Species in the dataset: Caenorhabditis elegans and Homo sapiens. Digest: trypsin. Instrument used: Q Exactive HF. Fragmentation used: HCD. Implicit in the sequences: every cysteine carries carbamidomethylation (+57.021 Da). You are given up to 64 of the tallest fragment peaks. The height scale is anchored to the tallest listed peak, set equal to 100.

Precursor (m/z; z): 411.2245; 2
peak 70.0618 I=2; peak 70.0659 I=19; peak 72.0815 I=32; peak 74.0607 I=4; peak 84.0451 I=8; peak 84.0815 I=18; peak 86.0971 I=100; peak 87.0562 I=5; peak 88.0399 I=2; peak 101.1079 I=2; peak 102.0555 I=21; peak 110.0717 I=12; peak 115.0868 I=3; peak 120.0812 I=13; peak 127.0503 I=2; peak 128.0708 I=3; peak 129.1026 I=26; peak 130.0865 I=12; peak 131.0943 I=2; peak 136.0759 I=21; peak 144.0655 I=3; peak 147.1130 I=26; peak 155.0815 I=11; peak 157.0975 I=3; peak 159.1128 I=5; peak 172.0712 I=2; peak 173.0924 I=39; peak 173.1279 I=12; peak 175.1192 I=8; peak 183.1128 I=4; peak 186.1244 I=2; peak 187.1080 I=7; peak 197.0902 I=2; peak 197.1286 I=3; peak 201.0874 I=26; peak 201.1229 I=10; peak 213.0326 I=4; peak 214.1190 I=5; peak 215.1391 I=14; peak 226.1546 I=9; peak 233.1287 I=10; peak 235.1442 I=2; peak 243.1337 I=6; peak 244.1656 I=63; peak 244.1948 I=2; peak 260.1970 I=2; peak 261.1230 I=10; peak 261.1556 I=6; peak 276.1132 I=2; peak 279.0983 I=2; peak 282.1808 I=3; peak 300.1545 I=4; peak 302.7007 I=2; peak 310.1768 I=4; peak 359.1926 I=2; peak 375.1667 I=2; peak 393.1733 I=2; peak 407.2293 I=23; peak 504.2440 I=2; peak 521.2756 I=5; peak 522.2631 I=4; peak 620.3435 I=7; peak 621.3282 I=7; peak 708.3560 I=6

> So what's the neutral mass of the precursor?
By the relation M = (m/z − 1.00728) × 2, M is 820.434 Da.

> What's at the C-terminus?
The residue is lysine (K).

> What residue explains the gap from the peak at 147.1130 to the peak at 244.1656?
The distance between the peaks is 97.0526, which fits the residue mass of proline (P), 97.0528.

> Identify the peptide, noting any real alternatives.
LSVYDPK, 99%

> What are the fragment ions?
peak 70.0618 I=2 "unknown"; peak 70.0659 I=19 "P immonium"; peak 72.0815 I=32 "V immonium"; peak 74.0607 I=4 "unknown"; peak 84.0451 I=8 "unknown"; peak 84.0815 I=18 "K-NH3 immonium"; peak 86.0971 I=100 "L/I immonium"; peak 87.0562 I=5 "unknown"; peak 88.0399 I=2 "D immonium"; peak 101.1079 I=2 "K immonium"; peak 102.0555 I=21 "unknown"; peak 110.0717 I=12 "unknown"; peak 115.0868 I=3 "unknown"; peak 120.0812 I=13 "unknown"; peak 127.0503 I=2 "unknown"; peak 128.0708 I=3 "unknown"; peak 129.1026 I=26 "y1-H2O"; peak 130.0865 I=12 "y1-NH3"; peak 131.0943 I=2 "unknown"; peak 136.0759 I=21 "Y immonium"; peak 144.0655 I=3 "unknown"; peak 147.1130 I=26 "y1"; peak 155.0815 I=11 "unknown"; peak 157.0975 I=3 "unknown"; peak 159.1128 I=5 "internal SV-CO"; peak 172.0712 I=2 "unknown"; peak 173.0924 I=39 "unknown"; peak 173.1279 I=12 "a2"; peak 175.1192 I=8 "unknown"; peak 183.1128 I=4 "b2-H2O"; peak 186.1244 I=2 "unknown"; peak 187.1080 I=7 "internal SV"; peak 197.0902 I=2 "unknown"; peak 197.1286 I=3 "unknown"; peak 201.0874 I=26 "unknown"; peak 201.1229 I=10 "b2"; peak 213.0326 I=4 "unknown"; peak 214.1190 I=5 "unknown"; peak 215.1391 I=14 "unknown"; peak 226.1546 I=9 "y2-H2O"; peak 233.1287 I=10 "unknown"; peak 235.1442 I=2 "unknown"; peak 243.1337 I=6 "unknown"; peak 244.1656 I=63 "y2"; peak 244.1948 I=2 "unknown"; peak 260.1970 I=2 "unknown"; peak 261.1230 I=10 "unknown"; peak 261.1556 I=6 "unknown"; peak 276.1132 I=2 "unknown"; peak 279.0983 I=2 "internal YD"; peak 282.1808 I=3 "b3-H2O"; peak 300.1545 I=4 "unknown"; peak 302.7007 I=2 "unknown"; peak 310.1768 I=4 "unknown"; peak 359.1926 I=2 "y3"; peak 375.1667 I=2 "unknown"; peak 393.1733 I=2 "unknown"; peak 407.2293 I=23 "unknown"; peak 504.2440 I=2 "y4-H2O"; peak 521.2756 I=5 "unknown"; peak 522.2631 I=4 "unknown"; peak 620.3435 I=7 "unknown"; peak 621.3282 I=7 "y5"; peak 708.3560 I=6 "y6"

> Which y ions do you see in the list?
y1, y2, y3, y5 and y6.

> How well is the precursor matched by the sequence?
Compared with the calculated m/z (411.2238), the error amounts to +1.7 ppm.

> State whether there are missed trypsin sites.
No.